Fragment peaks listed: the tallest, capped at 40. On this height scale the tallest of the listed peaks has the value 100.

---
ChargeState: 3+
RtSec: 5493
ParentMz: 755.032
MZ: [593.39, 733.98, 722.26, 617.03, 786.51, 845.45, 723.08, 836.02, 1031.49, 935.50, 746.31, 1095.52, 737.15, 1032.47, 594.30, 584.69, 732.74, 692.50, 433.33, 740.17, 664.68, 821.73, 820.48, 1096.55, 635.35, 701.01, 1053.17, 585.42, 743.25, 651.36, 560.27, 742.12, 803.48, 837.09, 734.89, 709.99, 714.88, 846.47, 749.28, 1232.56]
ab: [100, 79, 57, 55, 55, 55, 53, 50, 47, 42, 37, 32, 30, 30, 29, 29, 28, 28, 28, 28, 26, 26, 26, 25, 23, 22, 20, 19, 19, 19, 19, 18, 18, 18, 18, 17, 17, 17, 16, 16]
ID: (+229.16)-SC(+57.02)ASPLWHC(+57.02)DQVC(+57.02)GK(+229.16) [very strong]
Modified residues: a TMT 6/10/11-plex tag on the N-terminus, carbamidomethylation on C2, carbamidomethylation on C9, carbamidomethylation on C13 and a TMT 6/10/11-plex tag on K15 | Calculated mass: 2262.0750 Da | Intensity explained: 65% | Measured neutral mass: 2262.074 Da | Residues whose order the peaks leave open: S1-S4, P5-L6, G14-K15
What each peak is:
| m/z | ion |
|---|---|
| 433.33 | y2 |
| 584.69 | b8^2+ |
| 593.39 | y3 |
| 594.30 | y3 isotope |
| 617.03 | y8^2+ |
| 635.35 | b4 |
| 664.68 | b9^2+ |
| 692.50 | y4 |
| 701.01 | y9-H2O^2+ |
| 709.99 | y9^2+ |
| 722.26 | b10^2+ |
| 749.28 | precursor-H2O^3+ |
| 786.51 | b11^2+ |
| 803.48 | y5-NH3 |
| 820.48 | y5 |
| 836.02 | b12^2+ |
| 845.45 | b6 |
| 846.47 | b6 isotope |
| 935.50 | y6 |
| 1031.49 | b7 |
| 1032.47 | b7 isotope |
| 1095.52 | y7 |
| 1096.55 | y7 isotope |
| 1232.56 | y8 |

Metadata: The origin of the sample is Homo sapiens. The digest was prepared with trypsin. Acquisition: CID on Orbitrap Fusion. Fragment tolerance: 0.5 m/z.